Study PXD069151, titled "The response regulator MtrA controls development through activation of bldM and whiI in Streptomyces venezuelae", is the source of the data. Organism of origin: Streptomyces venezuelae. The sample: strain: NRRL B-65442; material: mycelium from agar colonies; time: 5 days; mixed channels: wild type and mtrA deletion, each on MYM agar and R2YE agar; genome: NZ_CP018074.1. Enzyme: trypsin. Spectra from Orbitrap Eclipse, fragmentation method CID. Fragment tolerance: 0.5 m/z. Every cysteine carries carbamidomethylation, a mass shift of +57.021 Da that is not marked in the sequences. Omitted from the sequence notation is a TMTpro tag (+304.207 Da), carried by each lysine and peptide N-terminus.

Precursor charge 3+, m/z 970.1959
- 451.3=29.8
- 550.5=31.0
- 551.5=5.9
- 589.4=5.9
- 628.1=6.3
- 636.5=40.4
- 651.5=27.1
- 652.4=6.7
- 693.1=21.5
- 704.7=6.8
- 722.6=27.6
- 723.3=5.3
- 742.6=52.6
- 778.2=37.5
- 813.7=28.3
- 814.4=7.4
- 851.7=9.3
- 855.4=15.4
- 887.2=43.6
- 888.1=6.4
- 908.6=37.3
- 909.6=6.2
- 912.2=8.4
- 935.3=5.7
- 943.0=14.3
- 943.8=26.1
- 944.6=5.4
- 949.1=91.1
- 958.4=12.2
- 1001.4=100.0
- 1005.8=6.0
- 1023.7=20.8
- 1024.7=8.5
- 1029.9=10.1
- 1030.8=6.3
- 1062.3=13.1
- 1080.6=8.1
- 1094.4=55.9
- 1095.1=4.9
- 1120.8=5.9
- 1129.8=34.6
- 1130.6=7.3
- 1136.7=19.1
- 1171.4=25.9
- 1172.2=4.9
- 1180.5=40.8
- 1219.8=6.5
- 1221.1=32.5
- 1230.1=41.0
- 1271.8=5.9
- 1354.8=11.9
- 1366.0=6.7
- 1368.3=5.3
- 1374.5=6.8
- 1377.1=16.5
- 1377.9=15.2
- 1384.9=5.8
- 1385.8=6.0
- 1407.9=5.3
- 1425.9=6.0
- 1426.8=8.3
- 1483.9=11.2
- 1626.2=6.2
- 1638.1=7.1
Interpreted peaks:
451.3	y1 +K
550.5	y2 +V
651.5	y3 +T
722.6	y4 +A
851.7	y5 +E
908.6	y6 +G
1023.7	y7 +D
1136.7	y8 +L
1354.8	y10 +AM(ox)
1425.9	y11 +A
1638.1	y13 +IV
589.4	b2 +RQ
1271.8	b9
636.5	b9^2
1384.9	b10 +I
693.1	b10^2
1483.9	b11 +V
742.6	b11^2
778.2	b12^2 +A
813.7	b13^2 +A
887.2	b14^2 +M(ox)
943.8	b15^2 +L
1001.4	b16^2 +D
1029.9	b17^2 +G
1094.4	b18^2 +E
1129.8	b19^2 +A
1180.5	b20^2 +T
1230.1	b21^2 +V
1120.8	b19-18^2
1171.4	b20-18^2
551.5	y2 M+1
652.4	y3 M+1
909.6	y6 M+1
1024.7	y7 M+1
1385.8	b10 M+1
Proposed sequence: RQPVAENGDIVAAM(ox)LDGEATVK 0.99
Modified residues: oxidation on M14; Formula: C112[13C]14H212N30[15N]4O41S; Mass error: +1.3 ppm; Share of listed intensity explained: 71%; Backbone bonds with an ion: 14 of 21; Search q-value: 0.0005; From protein: LexA repressor (lexA, A0A5P2DPP5); Protein positions: 204-225; Organism: Streptomyces venezuelae